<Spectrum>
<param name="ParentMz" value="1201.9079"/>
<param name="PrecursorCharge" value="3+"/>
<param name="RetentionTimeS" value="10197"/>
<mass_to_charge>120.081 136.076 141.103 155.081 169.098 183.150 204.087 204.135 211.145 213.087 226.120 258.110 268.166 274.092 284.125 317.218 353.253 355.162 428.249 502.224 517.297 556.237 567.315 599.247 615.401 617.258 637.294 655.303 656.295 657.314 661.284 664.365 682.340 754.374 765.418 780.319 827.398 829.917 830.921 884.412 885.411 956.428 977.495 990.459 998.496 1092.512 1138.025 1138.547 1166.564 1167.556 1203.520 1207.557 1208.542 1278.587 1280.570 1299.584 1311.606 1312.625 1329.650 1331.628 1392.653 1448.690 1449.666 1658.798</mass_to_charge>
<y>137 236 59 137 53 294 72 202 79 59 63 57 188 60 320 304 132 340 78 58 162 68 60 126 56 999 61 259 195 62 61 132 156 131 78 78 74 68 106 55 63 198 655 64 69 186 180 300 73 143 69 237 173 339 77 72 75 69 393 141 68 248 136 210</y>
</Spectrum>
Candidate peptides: no reliable match
Neutral mass: 3602.702 Da

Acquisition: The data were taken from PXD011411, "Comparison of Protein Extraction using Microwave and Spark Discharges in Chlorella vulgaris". The sample originates from Chlorella vulgaris. The study compares protein extraction from the green alga Chlorella vulgaris by classical microwave treatment and by a self-developed spark discharge (plasma), and looks at protein modifications to judge which method is gentler. Proteins were recovered from the supernatant and the pellet, processed either directly after treatment or after 2 h incubation on ice. Sample details: material: whole cells; treatment: spark discharge; extract: pellet; time: directly processed. Digestion was done with trypsin. Acquisition details: instrument Q Exactive, fragmentation HCD.